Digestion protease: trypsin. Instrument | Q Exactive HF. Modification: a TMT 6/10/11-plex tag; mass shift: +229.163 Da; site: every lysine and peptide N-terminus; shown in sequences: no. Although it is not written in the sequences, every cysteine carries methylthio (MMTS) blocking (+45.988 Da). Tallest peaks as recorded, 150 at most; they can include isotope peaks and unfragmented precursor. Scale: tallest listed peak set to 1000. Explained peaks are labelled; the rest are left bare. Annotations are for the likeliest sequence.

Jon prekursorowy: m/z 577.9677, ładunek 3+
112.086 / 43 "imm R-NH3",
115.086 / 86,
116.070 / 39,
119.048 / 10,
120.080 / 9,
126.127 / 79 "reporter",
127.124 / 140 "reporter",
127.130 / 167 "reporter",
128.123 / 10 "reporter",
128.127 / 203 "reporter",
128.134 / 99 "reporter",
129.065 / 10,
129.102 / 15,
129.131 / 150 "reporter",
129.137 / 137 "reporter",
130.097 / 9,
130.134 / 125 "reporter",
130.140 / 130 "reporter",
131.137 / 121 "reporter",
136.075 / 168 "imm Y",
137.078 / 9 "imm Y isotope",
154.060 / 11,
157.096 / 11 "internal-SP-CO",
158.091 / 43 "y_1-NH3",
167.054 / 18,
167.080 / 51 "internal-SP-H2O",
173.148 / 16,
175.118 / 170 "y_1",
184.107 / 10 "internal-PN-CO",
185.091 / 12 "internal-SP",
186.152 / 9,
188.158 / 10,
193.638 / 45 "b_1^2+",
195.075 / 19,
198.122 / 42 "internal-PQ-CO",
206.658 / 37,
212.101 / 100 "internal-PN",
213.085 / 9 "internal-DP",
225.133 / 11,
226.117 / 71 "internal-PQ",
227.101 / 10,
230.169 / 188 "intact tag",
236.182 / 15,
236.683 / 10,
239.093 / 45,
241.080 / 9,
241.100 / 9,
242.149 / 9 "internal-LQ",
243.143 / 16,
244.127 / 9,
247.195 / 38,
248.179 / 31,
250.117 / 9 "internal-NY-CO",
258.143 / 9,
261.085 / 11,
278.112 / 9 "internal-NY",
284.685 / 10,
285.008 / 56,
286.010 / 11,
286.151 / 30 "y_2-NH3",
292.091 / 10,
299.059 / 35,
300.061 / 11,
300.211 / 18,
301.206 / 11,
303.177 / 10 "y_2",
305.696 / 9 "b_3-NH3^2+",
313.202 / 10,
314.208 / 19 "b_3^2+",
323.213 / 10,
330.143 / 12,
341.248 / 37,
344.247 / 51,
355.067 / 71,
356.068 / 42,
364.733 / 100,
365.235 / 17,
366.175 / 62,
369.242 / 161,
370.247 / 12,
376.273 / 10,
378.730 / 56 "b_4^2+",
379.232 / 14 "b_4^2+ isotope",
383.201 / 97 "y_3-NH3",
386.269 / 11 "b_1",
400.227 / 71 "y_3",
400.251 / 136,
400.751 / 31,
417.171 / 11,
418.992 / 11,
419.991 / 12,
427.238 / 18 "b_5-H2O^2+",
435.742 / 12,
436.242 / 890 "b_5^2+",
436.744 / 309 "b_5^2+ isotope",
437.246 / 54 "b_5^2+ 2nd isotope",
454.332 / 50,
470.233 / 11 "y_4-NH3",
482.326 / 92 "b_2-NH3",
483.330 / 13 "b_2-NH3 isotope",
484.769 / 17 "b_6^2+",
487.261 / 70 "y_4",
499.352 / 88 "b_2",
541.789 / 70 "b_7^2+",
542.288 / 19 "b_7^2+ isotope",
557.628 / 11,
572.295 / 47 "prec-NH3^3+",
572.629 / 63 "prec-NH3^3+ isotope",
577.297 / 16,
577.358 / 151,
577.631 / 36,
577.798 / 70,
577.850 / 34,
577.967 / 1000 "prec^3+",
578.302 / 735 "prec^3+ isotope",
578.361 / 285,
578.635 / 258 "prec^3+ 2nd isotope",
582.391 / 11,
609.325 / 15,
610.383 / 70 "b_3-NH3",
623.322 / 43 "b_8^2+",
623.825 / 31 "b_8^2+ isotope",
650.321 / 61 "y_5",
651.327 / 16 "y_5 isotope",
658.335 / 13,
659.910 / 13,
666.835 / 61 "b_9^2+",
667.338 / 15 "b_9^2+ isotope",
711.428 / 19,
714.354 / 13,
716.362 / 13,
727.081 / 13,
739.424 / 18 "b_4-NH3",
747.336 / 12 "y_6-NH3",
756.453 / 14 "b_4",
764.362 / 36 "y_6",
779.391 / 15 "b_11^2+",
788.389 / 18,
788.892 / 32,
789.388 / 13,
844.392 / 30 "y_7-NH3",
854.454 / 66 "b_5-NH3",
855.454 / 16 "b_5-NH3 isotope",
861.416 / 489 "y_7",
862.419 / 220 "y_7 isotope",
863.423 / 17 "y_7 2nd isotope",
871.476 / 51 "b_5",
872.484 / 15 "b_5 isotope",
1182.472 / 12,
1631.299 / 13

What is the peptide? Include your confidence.
RLQEDPNYSPQR (confident, 99%)